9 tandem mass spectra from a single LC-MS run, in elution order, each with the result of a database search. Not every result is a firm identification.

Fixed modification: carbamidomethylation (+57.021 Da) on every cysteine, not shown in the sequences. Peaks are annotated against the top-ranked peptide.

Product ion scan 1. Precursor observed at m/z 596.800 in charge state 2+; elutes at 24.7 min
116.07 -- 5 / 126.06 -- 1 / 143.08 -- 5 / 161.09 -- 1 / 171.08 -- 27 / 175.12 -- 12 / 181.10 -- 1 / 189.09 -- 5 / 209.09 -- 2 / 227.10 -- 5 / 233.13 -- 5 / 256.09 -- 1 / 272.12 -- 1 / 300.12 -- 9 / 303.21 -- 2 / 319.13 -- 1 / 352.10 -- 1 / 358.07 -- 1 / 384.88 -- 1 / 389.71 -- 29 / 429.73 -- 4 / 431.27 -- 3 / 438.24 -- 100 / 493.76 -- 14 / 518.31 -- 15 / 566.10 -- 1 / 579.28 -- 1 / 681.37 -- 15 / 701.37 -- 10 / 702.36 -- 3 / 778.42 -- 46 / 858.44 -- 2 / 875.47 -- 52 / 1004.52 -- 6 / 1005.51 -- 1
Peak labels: 175.12 [y1+ +R] | 303.21 [y2+ +K] | 431.27 [y3+ +Q] | 518.31 [y4+ +S] | 681.37 [y5+ +Y] | 778.42 [y6+ +P] | 389.71 [y6++] | 875.47 [y7+ +P] | 438.24 [y7++] | 1004.52 [y8+ +E] | 189.09 [b2+ +ST] | 858.44 [y7-NH3+] | 493.76 [y8-H2O++] | 171.08 [b2-H2O+] | 300.12 [b3-H2O+] | 161.09 [a2+] | 209.09 [int(EP-H2O)] | 227.10 [int(EP)] | 701.37 [int(PPYSQK)]
Peptide call: STEPPYSQKR (0.99)

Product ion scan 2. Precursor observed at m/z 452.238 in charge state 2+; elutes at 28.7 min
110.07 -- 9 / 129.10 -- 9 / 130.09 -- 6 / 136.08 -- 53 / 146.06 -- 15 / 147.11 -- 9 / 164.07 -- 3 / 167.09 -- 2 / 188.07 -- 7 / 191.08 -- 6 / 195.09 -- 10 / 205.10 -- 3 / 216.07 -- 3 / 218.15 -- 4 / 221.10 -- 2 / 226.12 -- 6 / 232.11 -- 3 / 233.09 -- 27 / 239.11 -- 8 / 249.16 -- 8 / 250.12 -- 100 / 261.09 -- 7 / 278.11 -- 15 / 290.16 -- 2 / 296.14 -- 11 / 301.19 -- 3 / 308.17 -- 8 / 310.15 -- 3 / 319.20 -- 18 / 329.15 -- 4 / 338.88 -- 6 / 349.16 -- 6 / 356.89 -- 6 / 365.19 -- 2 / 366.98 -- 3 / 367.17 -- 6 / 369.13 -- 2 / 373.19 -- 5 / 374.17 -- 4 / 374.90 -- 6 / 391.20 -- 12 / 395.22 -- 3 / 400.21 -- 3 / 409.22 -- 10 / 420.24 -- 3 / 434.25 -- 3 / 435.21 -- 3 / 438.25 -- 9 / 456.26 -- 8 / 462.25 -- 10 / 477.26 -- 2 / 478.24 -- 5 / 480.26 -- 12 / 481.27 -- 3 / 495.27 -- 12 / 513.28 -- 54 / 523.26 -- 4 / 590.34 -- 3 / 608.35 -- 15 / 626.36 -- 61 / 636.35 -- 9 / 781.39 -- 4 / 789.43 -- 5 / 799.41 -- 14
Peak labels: 147.11 [y1+ +K] | 218.15 [y2+ +A] | 319.20 [y3+ +T] | 456.26 [y4+ +H] | 513.28 [y5+ +G] | 626.36 [y6+ +L] | 789.43 [y7+ +Y] | 395.22 [y7++] | 278.11 [b2+ +NY] | 391.20 [b3+ +L] | 129.10 [y1-H2O+] | 130.09 [y1-NH3+] | 301.19 [y3-H2O+] | 438.25 [y4-H2O+] | 495.27 [y5-H2O+] | 608.35 [y6-H2O+] | 261.09 [b2-NH3+] | 373.19 [b3-H2O+] | 374.17 [b3-NH3+] | 250.12 [a2+] | 167.09 [int(GH-CO)] | 195.09 [int(GH)] | 221.10 [int(HT-H2O)] | 239.11 [int(HT)] | 296.14 [int(GHT)] | 308.17 [int(LGH)] | 310.15 [int(HTA)] | 367.17 [int(GHTA)] | 409.22 [int(LGHT)] | 110.07 [H immonium] | 136.08 [Y immonium]
Peptide call: NYLGHTAK (0.99)

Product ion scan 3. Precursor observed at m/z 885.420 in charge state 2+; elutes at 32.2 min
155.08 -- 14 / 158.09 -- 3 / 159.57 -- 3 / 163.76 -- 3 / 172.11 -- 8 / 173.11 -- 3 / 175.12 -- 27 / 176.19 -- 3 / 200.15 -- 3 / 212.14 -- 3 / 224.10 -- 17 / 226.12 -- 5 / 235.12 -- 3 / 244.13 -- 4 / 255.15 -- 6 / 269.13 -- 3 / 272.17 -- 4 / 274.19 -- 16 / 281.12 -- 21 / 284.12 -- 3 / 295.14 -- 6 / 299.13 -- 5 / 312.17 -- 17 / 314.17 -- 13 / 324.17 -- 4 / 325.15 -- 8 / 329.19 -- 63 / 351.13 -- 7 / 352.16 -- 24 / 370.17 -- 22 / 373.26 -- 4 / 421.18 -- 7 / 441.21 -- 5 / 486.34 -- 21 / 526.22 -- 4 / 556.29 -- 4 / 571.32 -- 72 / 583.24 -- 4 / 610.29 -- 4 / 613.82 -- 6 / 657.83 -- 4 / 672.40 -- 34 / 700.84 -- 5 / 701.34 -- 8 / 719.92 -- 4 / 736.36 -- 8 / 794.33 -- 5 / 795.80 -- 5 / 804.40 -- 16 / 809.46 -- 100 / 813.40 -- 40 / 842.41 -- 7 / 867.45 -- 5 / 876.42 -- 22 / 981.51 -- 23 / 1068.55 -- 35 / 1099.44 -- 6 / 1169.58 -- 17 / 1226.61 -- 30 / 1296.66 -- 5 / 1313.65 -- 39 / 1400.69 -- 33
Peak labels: 175.12 [y1+ +R] | 274.19 [y2+ +V] | 373.26 [y3+ +V] | 486.34 [y4+ +L] | 672.40 [y6+ +GE] | 809.46 [y7+ +H] | 981.51 [y9+ +GD] | 1068.55 [y10+ +S] | 1169.58 [y11+ +T] | 1226.61 [y12+ +G] | 613.82 [y12++] | 1313.65 [y13+ +S] | 1400.69 [y14+ +S] | 700.84 [y14++] | 736.36 [y15++ +A] | 813.40 [y17++ +PG] | 299.13 [b4+] | 370.17 [b5+ +A] | 158.09 [y1-NH3+] | 804.40 [y17-H2O++] | 224.10 [b3-H2O+] | 281.12 [b4-H2O+] | 352.16 [b5-H2O+] | 526.22 [b7-H2O+] | 583.24 [b8-H2O+] | 876.42 [p-H2O++] | 155.08 [int(GP)] | 226.12 [int(PGA)] | 701.34 [y14++ M+1]
Peptide call: SGPGASSGTSGDHGELVVR (0.99)

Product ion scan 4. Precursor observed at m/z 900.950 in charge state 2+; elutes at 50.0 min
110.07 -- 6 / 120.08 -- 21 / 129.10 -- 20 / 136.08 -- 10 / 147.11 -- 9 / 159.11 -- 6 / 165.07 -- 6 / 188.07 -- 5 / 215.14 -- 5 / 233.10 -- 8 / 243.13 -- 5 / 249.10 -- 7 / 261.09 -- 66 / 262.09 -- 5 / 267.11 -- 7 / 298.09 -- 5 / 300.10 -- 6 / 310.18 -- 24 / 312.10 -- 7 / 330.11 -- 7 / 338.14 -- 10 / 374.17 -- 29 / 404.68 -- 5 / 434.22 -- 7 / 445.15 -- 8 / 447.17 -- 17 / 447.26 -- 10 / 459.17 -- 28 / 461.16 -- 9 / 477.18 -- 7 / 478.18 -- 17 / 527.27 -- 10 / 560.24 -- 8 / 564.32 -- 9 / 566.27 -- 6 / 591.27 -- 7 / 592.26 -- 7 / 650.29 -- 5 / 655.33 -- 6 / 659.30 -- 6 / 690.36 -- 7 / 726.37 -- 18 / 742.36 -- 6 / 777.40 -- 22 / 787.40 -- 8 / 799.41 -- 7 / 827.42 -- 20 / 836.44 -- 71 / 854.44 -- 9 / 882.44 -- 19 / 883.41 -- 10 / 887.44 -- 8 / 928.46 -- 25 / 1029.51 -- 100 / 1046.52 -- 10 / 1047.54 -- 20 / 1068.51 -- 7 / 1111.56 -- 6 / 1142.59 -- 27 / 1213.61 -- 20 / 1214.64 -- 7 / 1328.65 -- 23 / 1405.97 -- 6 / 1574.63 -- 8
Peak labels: 527.27 [y4+] | 655.33 [y5+ +Q] | 726.37 [y6+ +A] | 827.42 [y7+ +T] | 928.46 [y8+ +T] | 1029.51 [y9+ +T] | 1142.59 [y10+ +I] | 1213.61 [y11+ +A] | 1328.65 [y12+ +D] | 261.09 [b2+ +ME] | 374.17 [b3+ +I] | 659.30 [b6+ +VDA] | 233.10 [a2+] | 110.07 [H immonium]
Peptide call: MEIVDAITTTAQSHQR (0.99)

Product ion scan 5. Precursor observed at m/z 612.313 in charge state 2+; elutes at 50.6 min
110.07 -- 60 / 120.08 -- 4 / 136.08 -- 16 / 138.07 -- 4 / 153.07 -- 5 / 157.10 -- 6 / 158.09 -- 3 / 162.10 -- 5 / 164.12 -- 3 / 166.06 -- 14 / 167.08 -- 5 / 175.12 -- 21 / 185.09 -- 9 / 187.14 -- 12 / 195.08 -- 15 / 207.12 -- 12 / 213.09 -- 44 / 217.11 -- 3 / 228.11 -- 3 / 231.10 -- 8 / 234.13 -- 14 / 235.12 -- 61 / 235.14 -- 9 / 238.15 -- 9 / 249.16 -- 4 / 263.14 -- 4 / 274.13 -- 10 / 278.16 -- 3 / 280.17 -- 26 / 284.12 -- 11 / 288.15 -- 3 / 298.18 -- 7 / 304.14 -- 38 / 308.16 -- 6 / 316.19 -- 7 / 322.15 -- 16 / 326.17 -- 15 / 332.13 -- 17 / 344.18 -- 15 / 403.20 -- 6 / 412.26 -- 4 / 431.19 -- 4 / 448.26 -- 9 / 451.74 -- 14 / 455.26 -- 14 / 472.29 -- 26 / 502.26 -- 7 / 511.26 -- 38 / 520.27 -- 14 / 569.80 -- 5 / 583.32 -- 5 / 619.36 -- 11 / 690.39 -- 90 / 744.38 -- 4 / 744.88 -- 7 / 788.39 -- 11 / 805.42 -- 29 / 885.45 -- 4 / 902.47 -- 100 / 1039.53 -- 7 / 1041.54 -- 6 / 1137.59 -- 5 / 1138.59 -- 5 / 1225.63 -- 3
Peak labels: 175.12 [y1+ +R] | 472.29 [y4+ +PSL] | 619.36 [y5+ +F] | 690.39 [y6+ +A] | 805.42 [y7+ +D] | 902.47 [y8+ +P] | 451.74 [y8++] | 1039.53 [y9+ +H] | 520.27 [y9++] | 185.09 [b2+ +SP] | 322.15 [b3+ +H] | 158.09 [y1-NH3+] | 455.26 [y4-NH3+] | 788.39 [y7-NH3+] | 885.45 [y8-NH3+] | 511.26 [y9-H2O++] | 167.08 [b2-H2O+] | 304.14 [b3-H2O+] | 157.10 [a2+] | 207.12 [int(PH-CO)] | 213.09 [int(PD)] | 235.12 [int(PH)] | 280.17 [int(PSL-H2O)] | 284.12 [int(PDA)] | 298.18 [int(PSL)] | 403.20 [int(AFPS)] | 431.19 [int(PDAF)] | 110.07 [H immonium] | 120.08 [F immonium]
Peptide call: SPHPDAFPSLR (0.99)

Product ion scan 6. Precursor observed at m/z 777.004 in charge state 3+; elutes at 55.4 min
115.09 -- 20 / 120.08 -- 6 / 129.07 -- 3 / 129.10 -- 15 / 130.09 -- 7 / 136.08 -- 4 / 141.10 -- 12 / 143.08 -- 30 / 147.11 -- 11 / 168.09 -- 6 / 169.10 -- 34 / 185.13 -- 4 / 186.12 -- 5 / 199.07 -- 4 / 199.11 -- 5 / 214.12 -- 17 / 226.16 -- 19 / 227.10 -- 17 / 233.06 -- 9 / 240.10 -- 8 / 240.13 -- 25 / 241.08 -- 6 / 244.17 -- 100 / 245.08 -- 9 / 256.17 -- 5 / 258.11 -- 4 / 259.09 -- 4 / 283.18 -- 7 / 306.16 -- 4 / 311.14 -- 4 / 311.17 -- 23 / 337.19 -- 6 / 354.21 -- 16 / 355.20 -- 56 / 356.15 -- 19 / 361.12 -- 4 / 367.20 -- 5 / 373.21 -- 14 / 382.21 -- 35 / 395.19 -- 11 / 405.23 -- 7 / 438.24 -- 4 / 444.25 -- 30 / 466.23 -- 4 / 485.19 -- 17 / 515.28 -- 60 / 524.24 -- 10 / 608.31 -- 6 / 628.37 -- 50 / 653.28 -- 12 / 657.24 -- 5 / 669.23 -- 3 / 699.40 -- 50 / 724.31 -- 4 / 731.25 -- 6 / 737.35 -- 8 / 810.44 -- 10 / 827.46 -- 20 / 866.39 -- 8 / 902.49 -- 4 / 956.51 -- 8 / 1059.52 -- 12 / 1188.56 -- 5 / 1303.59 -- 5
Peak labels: 147.11 [y1+ +K] | 244.17 [y2+ +P] | 373.21 [y3+ +E] | 444.25 [y4+ +A] | 515.28 [y5+ +A] | 628.37 [y6+ +L] | 699.40 [y7+ +A] | 827.46 [y8+ +Q] | 956.51 [y9+ +E] | 129.10 [y1-H2O+] | 130.09 [y1-NH3+] | 226.16 [y2-H2O+] | 355.20 [y3-H2O+] | 810.44 [y8-NH3+] | 405.23 [y8-H2O++] | 115.09 [int(AA-CO)] | 141.10 [int(AP-CO)] | 143.08 [int(AA)] | 169.10 [int(AP)] | 185.13 [int(AL)] | 199.11 [int(PE-CO)] | 227.10 [int(PE)] | 240.10 [int(EQ-H2O)] | 240.13 [int(APA)] | 241.08 [int(EE-H2O)] | 245.08 [int(DE)] | 256.17 [int(ALA)] | 258.11 [int(EQ)] | 259.09 [int(EE)] | 337.19 [int(APAP)] | 356.15 [int(PEE)] | 395.19 [int(PAPE)] | 485.19 [int(PEEE)] | 524.24 [int(PAPEE)] | 653.28 [int(PAPEEE)] | 731.25 [int(PEEEMD)]
Peptide call: [Carbamyl]-AAPAPEEEMDECEQALAAEPK (0.90)

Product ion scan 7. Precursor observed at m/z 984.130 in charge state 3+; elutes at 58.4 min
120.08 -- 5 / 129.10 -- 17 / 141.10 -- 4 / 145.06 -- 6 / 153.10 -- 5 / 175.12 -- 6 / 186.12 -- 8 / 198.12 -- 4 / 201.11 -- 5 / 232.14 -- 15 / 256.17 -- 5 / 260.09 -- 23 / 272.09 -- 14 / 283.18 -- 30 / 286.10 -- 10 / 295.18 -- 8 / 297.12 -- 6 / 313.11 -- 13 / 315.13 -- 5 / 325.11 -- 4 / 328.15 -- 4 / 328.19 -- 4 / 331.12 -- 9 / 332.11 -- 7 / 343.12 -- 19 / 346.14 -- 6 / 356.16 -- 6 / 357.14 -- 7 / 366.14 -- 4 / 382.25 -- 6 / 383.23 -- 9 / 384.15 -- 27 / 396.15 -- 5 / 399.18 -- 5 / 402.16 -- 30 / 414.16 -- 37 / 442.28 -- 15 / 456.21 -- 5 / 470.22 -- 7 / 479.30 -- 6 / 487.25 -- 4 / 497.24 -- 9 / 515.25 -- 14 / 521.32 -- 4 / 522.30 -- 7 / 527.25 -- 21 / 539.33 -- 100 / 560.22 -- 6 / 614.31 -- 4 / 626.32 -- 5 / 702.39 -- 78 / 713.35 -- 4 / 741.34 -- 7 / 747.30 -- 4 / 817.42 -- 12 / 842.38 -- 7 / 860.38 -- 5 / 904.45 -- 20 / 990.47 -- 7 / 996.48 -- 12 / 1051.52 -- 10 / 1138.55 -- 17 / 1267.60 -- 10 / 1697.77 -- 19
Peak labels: 175.12 [y1+ +R] | 232.14 [y2+ +G] | 442.28 [y4+ +PL] | 539.33 [y5+ +P] | 702.39 [y6+ +Y] | 817.42 [y7+ +D] | 904.45 [y8+ +S] | 1051.52 [y9+ +F] | 1138.55 [y10+ +S] | 1267.60 [y11+ +E] | 286.10 [b3+ +[Acetyl]-GDA] | 357.14 [b4+ +A] | 470.22 [b5+ +I] | 522.30 [y5-NH3+] | 256.17 [int(AAI)] | 283.18 [int(PGK)] | 328.19 [int(IVD)] | 346.14 [int(VDM)] | 382.25 [int(VPGK)] | 120.08 [F immonium]
Peptide call: [Acetyl]-GDAAIVDMVPGKPMCVESFSDYPPLGR (0.98)

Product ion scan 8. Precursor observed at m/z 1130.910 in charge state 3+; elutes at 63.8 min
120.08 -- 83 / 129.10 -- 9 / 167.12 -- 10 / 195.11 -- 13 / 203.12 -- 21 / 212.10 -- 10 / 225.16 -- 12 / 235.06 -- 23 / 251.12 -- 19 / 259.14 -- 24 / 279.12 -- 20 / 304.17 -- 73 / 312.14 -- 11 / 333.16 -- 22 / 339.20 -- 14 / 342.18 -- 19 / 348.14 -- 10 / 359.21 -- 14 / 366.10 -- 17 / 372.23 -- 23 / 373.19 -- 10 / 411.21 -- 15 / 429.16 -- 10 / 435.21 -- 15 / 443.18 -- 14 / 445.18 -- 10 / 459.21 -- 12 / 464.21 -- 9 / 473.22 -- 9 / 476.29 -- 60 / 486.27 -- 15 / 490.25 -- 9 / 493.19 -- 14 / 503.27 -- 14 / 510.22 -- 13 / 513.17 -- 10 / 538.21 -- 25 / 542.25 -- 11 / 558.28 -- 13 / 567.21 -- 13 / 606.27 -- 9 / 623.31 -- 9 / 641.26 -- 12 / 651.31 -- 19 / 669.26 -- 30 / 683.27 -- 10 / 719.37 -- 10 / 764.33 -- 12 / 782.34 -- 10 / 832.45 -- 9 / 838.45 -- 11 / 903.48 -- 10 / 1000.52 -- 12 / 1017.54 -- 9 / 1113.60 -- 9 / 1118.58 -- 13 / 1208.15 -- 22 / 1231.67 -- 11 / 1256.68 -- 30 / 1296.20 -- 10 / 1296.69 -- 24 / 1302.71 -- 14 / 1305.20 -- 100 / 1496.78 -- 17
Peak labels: 476.29 [y4+] | 719.37 [y6+ +QD] | 832.45 [y7+ +I] | 903.48 [y8+ +A] | 1017.54 [y9+ +N] | 1118.58 [y10+ +T] | 1231.67 [y11+ +L] | 1302.71 [y12+ +A] | 1496.78 [y14+ +GH] | 1208.15 [y23++] | 1256.68 [y24++ +P] | 1305.20 [y25++ +P] | 669.26 [b5+] | 782.34 [b6+ +I] | 259.14 [y2-NH3+] | 372.23 [y3-NH3+] | 1000.52 [y9-NH3+] | 1296.20 [y25-H2O++] | 1296.69 [y25-NH3++] | 764.33 [b6-H2O+] | 167.12 [int(PP-CO)] | 195.11 [int(PP)] | 212.10 [int(PN)] | 251.12 [int(FM-CO)] | 279.12 [int(FM)] | 120.08 [F immonium]
Peptide call: VFMMCIPPPNVTGSLHLGHALTNAIQDSLTR (0.90)

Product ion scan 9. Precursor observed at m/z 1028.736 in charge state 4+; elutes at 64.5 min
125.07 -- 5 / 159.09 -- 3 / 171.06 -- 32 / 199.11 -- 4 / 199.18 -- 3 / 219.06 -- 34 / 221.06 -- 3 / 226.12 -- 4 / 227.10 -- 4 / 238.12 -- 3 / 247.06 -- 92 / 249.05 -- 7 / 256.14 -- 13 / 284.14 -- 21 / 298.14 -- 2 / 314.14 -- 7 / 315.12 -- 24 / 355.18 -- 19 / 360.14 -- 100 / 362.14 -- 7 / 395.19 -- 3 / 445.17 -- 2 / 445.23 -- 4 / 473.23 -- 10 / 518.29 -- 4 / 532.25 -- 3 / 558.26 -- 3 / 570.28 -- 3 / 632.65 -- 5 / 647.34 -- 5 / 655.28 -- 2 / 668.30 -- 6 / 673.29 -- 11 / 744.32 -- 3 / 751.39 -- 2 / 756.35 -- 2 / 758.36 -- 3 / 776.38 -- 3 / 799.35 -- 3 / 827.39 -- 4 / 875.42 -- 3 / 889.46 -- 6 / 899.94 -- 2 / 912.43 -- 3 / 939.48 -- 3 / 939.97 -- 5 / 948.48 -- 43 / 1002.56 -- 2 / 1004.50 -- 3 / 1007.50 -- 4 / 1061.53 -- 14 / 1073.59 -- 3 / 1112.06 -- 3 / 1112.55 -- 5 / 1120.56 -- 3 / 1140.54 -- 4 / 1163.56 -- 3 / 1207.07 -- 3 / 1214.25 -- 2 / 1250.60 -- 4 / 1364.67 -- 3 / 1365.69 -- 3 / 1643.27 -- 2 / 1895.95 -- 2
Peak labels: 518.29 [y4+] | 647.34 [y5+ +E] | 776.38 [y6+ +E] | 889.46 [y7+ +L] | 445.23 [y7++] | 1002.56 [y8+ +I] | 1073.59 [y9+ +A] | 751.39 [y12++ +HYQ] | 899.94 [y15++ +PAE] | 1895.95 [y16+ +P] | 948.48 [y16++] | 632.65 [y16+++] | 1061.53 [y18++ +PE] | 1112.06 [y19++ +T] | 758.36 [y6-H2O+] | 939.48 [y16-H2O++] | 939.97 [y16-NH3++] | 1004.50 [y17-NH3++] | 159.09 [W immonium] | 1112.55 [y19++ M+1]
Peptide call: [Acetyl]-MLLPWAPTDM[Oxidation]LDLSSCTPEPPAEHYQAILEENKEK (0.50); [Acetyl]-M[Oxidation]LLPWAPTDMLDLSSCTPEPPAEHYQAILEENKEK (0.40)
These differ only in where the modification sits.

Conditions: The sample was taken from Homo sapiens. The fragments were produced by HCD.